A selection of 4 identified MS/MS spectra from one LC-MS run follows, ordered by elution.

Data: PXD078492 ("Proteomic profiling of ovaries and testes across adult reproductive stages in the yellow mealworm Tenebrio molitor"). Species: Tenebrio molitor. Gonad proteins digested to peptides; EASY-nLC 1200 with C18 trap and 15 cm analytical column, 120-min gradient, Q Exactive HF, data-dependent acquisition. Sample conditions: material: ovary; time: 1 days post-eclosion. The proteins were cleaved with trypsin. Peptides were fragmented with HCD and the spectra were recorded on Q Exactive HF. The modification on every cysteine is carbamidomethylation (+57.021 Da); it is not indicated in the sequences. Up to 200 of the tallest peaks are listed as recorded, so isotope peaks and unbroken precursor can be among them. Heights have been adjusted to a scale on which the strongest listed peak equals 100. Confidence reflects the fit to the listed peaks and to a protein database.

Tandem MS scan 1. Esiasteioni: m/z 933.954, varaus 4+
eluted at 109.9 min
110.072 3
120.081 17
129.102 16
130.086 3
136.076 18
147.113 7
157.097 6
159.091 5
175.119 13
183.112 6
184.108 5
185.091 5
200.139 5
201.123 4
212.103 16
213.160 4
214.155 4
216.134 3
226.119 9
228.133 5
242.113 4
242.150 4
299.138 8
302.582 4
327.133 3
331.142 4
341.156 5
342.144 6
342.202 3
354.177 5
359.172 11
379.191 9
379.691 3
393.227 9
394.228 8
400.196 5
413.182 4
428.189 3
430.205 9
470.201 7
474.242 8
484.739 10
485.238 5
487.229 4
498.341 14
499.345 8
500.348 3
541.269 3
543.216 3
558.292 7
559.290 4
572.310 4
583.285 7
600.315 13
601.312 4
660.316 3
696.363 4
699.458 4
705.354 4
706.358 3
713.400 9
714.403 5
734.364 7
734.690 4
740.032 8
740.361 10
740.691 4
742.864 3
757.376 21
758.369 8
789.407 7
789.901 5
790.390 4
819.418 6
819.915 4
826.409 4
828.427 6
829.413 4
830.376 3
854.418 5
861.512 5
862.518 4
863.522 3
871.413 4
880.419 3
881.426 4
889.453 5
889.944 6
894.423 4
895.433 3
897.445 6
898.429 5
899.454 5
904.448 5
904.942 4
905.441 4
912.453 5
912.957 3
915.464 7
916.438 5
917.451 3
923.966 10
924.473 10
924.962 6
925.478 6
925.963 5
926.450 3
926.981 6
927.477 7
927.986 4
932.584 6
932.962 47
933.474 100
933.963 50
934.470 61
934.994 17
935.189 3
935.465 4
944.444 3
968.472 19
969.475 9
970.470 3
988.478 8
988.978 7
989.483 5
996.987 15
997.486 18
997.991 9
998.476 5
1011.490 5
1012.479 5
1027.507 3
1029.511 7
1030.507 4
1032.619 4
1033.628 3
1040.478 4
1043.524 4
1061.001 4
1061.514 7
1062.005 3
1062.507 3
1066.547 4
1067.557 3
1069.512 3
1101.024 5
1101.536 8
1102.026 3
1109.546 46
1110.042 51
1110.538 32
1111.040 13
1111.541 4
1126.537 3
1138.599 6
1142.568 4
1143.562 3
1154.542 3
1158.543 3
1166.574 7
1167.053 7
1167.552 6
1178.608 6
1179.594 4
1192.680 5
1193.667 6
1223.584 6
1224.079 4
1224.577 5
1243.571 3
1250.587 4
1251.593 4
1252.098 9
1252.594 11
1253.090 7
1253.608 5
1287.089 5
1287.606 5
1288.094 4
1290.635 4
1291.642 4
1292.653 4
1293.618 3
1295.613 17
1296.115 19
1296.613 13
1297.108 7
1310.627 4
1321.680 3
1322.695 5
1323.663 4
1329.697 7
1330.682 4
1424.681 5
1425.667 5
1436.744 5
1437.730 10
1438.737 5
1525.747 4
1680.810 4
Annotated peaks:
* 175.119 = y1 +R
* 474.242 = y5
* 660.316 = y6 +W
* 757.376 = y7 +P
* 379.191 = y7++
* 871.413 = y8 +N
* 968.472 = y9 +P
* 484.739 = y9++
* 1178.608 = y11 +PL
* 789.407 = y14++ +NRE
* 904.448 = y16++ +TE
* 996.987 = y18++ +QG
* 1109.546 = y20++ +PQ
* 740.032 = y20+++
* 1166.574 = y21++ +N
* 1223.584 = y22++ +N
* 1252.098 = y23++ +G
* 1295.613 = y24++ +S
* 1101.536 = y31+++
* 212.103 = b2 +NP
* 359.172 = b3 +F
* 430.205 = b4 +A
* 487.229 = b5 +G
* 600.315 = b6 +L
* 713.400 = b7 +I
* 828.427 = b8 +D
* 915.464 = b9 +S
* 1029.511 = b10 +N
* 400.196 = y4-NH3
* 1290.635 = y12-NH3
* 988.478 = y18-NH3++
* 1101.024 = y20-NH3++
* 1287.089 = y24-NH3++
* 342.144 = b3-NH3
* 413.182 = b4-NH3
* 470.201 = b5-NH3
* 583.285 = b6-NH3
* 897.445 = b9-H2O
* 898.429 = b9-NH3
* 1011.490 = b10-H2O
* 1012.479 = b10-NH3
* 184.108 = a2
* 183.112 = int. LS-H2O
* 200.139 = int. NL-CO
* 201.123 = int. LS
* 226.119 = int. PQ
* 228.133 = int. NL
* 242.150 = int. AGL
* 342.202 = int. LID
* 354.177 = int. PQQ
* 120.081 = Imm-F
* 159.091 = Imm-W
* 379.691 = y7++ M+1
* 485.238 = y9++ M+1
* 714.403 = b7 M+1
* 740.361 = y20+++ M+1
* 740.691 = y20+++ M+2
* 904.942 = y16++ M+1
* 905.441 = y16++ M+2
* 969.475 = y9 M+1
* 988.978 = y18-NH3++ M+1
* 989.483 = y18-NH3++ M+2
* 997.486 = y18++ M+1
* 997.991 = y18++ M+2
* 1030.507 = b10 M+1
* 1110.042 = y20++ M+1
* 1110.538 = y20++ M+2
* 1111.040 = y20++ M+3
* 1224.079 = y22++ M+1
* 1224.577 = y22++ M+2
* 1252.594 = y23++ M+1
* 1253.090 = y23++ M+2
* 1291.642 = y12-NH3 M+1
* 1292.653 = y12-NH3 M+2
* 1296.115 = y24++ M+1
* 1296.613 = y24++ M+2
* 1297.108 = y24++ M+3
Leading candidate: NPFAGLIDSNLSGNNPQQGTENREPLPNPWGGGQR as its M+1 isotope [almost certain]

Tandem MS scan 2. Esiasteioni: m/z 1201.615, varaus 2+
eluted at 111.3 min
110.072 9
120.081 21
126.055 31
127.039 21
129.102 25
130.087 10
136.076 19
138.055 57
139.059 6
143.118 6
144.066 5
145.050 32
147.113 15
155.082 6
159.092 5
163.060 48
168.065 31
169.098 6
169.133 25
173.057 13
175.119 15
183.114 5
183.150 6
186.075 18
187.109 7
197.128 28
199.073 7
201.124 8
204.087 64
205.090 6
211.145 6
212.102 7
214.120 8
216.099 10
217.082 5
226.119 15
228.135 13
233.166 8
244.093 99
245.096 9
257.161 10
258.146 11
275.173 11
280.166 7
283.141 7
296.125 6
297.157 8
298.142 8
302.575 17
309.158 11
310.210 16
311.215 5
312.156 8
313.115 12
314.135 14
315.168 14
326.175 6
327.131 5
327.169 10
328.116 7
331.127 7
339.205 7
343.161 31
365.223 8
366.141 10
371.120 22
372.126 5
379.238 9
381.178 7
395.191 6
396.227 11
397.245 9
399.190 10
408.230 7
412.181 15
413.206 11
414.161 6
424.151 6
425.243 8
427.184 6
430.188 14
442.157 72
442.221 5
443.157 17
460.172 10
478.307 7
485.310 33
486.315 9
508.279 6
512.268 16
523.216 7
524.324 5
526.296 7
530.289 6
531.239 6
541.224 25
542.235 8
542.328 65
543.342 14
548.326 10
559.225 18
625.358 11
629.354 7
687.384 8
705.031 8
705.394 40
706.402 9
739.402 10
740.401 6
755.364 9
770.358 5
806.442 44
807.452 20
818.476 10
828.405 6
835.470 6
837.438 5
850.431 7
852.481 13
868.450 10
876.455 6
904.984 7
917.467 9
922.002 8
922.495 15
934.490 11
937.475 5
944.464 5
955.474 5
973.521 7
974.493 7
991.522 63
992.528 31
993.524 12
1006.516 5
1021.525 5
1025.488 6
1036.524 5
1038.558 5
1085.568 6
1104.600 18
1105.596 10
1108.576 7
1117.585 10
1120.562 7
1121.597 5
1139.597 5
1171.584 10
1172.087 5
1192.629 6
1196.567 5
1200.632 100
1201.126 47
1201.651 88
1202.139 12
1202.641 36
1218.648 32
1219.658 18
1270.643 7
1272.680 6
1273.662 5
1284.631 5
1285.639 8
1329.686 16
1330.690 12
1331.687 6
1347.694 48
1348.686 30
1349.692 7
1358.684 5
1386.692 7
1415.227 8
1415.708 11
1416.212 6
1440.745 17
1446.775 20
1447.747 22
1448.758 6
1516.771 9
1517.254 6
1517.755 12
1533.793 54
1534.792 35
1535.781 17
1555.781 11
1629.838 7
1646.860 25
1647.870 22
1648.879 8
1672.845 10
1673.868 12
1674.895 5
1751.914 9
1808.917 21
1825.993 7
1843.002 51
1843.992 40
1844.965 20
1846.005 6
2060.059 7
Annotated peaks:
* 147.113 = y1 +K
* 275.173 = y2 +Q
* 485.310 = y4 +PL
* 542.328 = y5 +G
* 705.394 = y6 +Y
* 806.442 = y7 +T
* 934.490 = y8 +Q
* 991.522 = y9 +G
* 1104.600 = y10 +L
* 1218.648 = y11 +N
* 1347.694 = y12 +E
* 1446.775 = y13 +V
* 1533.793 = y14 +S
* 1646.860 = y15 +L
* 1843.002 = y17 +PV
* 922.002 = y17++
* 173.057 = b2 +DG
* 244.093 = b3 +A
* 343.161 = b4 +V
* 430.188 = b5 +S
* 755.364 = b8 +EPV
* 868.450 = b9 +L
* 955.474 = b10 +S
* 129.102 = y1-H2O
* 130.087 = y1-NH3
* 257.161 = y2-H2O
* 258.146 = y2-NH3
* 917.467 = y8-NH3
* 973.521 = y9-H2O
* 974.493 = y9-NH3
* 1329.686 = y12-H2O
* 1516.771 = y14-NH3
* 1629.838 = y15-NH3
* 1825.993 = y17-NH3
* 1021.525 = y19-NH3++
* 412.181 = b5-H2O
* 541.224 = b6-H2O
* 850.431 = b9-H2O
* 937.475 = b10-H2O
* 1036.524 = b11-H2O
* 216.099 = a3
* 315.168 = a4
* 155.082 = int. GP
* 169.098 = int. VS-H2O
* 169.133 = int. PV-CO
* 183.114 = int. LS-H2O
* 183.150 = int. PL-CO
* 187.109 = int. VS
* 197.128 = int. PV
* 199.073 = int. SE-H2O
* 201.124 = int. LS
* 211.145 = int. PL
* 217.082 = int. SE
* 228.135 = int. NL
* 296.125 = int. SEP-H2O
* 310.210 = int. PVL
* 314.135 = int. SEP
* 339.205 = int. PLQ
* 396.227 = int. GPLQ
* 397.245 = int. PVLS
* 413.206 = int. VSEP
* 625.358 = int. PVLSVE
* 136.076 = Imm-Y
* 245.096 = b3 M+1
* 311.215 = int. PVL M+1
* 486.315 = y4 M+1
* 706.402 = y6 M+1
* 807.452 = y7 M+1
* 922.495 = y17++ M+1
* 992.528 = y9 M+1
* 993.524 = y9 M+2
* 1105.596 = y10 M+1
* 1219.658 = y11 M+1
* 1330.690 = y12-H2O M+1
* 1331.687 = y12-H2O M+2
* 1348.686 = y12 M+1
* 1349.692 = y12 M+2
* 1534.792 = y14 M+1
* 1647.870 = y15 M+1
* 1648.879 = y15 M+2
* 1843.992 = y17 M+1
Leading candidate: DGAVSEPVLSVENLGQTYGPLQK as its M+1 isotope [almost certain]

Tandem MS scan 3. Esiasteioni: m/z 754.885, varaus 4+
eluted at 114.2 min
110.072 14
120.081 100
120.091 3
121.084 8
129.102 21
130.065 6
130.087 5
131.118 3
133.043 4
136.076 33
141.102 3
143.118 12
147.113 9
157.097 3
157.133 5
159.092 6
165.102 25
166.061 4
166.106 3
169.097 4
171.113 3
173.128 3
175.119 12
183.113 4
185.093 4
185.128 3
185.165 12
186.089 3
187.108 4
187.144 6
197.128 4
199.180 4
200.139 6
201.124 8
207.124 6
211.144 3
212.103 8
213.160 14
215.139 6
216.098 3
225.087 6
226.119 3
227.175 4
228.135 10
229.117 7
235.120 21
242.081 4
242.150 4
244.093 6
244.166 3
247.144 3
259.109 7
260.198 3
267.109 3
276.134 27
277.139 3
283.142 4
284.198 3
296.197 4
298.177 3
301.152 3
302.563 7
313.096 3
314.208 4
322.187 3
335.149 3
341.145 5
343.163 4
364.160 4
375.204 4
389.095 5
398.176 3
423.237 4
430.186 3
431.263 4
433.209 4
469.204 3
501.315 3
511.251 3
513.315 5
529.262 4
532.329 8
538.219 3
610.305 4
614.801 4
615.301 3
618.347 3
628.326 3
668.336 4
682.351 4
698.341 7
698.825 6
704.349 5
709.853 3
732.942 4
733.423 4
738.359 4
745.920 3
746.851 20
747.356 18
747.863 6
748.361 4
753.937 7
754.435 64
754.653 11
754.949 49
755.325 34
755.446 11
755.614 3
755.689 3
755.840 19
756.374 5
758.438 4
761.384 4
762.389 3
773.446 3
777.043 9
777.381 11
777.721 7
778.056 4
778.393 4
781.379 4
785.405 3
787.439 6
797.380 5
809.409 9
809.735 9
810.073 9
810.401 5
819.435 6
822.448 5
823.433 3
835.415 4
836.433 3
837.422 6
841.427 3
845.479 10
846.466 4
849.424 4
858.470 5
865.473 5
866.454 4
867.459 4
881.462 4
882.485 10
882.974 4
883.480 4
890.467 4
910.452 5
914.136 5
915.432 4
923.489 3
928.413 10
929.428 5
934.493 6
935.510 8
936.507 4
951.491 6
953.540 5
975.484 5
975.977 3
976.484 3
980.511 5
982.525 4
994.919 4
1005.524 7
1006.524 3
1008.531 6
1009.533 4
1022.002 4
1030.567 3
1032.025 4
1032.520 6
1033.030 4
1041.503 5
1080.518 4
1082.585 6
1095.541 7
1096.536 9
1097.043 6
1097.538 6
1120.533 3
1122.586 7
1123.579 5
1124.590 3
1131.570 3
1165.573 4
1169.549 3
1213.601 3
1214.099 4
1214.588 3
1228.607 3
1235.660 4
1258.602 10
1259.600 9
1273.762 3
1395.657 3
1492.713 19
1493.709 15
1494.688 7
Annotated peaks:
* 175.119 = y1 +R
* 322.187 = y2 +F
* 423.237 = y3 +T
* 865.473 = y7
* 980.511 = y8 +D
* 1095.541 = y9 +D
* 1258.602 = y10 +Y
* 1395.657 = y11 +H
* 698.341 = y11++
* 1492.713 = y12 +P
* 746.851 = y12++
* 975.484 = y16++
* 1032.025 = y17++ +L
* 1096.536 = y18++ +E
* 777.043 = y19+++ +H
* 1213.601 = y20++ +P
* 809.409 = y20+++
* 276.134 = b2 +FQ
* 375.204 = b3 +V
* 823.433 = b7
* 738.359 = y12-NH3++
* 259.109 = b2-NH3
* 934.493 = b8-H2O
* 951.491 = b16-H2O++
* 296.197 = int. VLT-H2O
* 314.208 = int. VLT
* 364.160 = int. PHE
* 110.072 = Imm-H
* 120.081 = Imm-F
* 136.076 = Imm-Y
* 121.084 = Imm-F M+1
* 277.139 = b2 M+1
* 747.356 = y12++ M+1
* 747.863 = y12++ M+2
* 748.361 = y12++ M+3
* 777.381 = y19+++ M+1
* 777.721 = y19+++ M+2
* 778.056 = y19+++ M+3
* 1032.520 = y17++ M+1
* 1033.030 = y17++ M+2
* 1097.043 = y18++ M+1
* 1097.538 = y18++ M+2
* 1214.099 = y20++ M+1
* 1259.600 = y10 M+1
* 1493.709 = y12 M+1
Leading candidate: FQVLTPHELMVQVPHYDDTELVTFR as its M+2 isotope [almost certain]

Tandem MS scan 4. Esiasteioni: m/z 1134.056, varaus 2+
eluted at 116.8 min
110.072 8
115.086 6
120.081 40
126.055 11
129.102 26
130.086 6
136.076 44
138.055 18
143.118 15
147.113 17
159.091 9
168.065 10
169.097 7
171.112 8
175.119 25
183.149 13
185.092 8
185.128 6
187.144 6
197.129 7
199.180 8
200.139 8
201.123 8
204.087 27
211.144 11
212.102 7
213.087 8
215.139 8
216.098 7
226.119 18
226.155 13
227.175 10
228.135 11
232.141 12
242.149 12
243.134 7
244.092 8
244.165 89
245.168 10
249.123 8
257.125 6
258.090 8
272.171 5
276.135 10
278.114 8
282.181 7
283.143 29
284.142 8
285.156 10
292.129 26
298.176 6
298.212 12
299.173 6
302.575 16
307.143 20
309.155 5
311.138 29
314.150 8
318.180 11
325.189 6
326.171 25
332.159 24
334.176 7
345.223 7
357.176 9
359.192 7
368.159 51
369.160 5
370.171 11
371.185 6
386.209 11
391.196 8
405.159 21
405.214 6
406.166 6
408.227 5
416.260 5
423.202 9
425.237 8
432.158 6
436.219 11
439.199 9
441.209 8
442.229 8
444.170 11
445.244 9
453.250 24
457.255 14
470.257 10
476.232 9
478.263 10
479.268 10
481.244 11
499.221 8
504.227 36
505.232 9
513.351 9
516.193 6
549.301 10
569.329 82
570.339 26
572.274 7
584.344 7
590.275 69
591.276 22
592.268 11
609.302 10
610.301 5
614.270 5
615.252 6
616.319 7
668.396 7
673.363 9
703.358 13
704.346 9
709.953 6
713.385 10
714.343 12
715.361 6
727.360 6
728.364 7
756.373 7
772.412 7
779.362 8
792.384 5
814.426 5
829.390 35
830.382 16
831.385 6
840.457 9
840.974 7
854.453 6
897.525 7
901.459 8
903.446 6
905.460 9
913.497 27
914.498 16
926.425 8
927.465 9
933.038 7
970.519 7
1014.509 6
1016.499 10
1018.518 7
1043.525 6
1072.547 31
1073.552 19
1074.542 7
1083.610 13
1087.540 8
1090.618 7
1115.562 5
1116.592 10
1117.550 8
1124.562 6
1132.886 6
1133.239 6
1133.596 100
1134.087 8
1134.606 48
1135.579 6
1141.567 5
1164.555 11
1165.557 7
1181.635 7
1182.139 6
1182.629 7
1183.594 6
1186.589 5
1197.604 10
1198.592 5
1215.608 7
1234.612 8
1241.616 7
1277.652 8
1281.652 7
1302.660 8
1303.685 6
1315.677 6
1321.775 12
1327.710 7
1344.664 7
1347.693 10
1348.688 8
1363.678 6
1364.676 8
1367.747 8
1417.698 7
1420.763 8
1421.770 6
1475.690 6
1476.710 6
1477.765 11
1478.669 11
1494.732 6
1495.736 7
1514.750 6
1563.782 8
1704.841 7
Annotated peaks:
* 147.113 = y1 +K
* 244.165 = y2 +P
* 359.192 = y3 +D
* 569.329 = y5 +PI
* 668.396 = y6 +V
* 1072.547 = y9 +PCF
* 1494.732 = y12 +FFQ
* 311.138 = b2 +YF
* 368.159 = b3 +G
* 481.244 = b4 +I
* 129.102 = y1-H2O
* 130.086 = y1-NH3
* 226.155 = y2-H2O
* 283.143 = a2
* 453.250 = a4
* 318.180 = int. FGI
* 326.171 = int. PID
* 334.176 = int. GIY
* 405.159 = int. PCF
* 405.214 = int. IYQ
* 423.202 = int. QFF
* 425.237 = int. VPID
* 439.199 = int. YQF
* 504.227 = int. PCFV
* 120.081 = Imm-F
* 136.076 = Imm-Y
* 245.168 = y2 M+1
* 369.160 = b3 M+1
* 406.166 = int. PCF M+1
* 505.232 = int. PCFV M+1
* 1073.552 = y9 M+1
* 1495.736 = y12 M+1
Leading candidate: YFGIYQFFQPCFVPIDPK as its M+1 isotope [highly likely]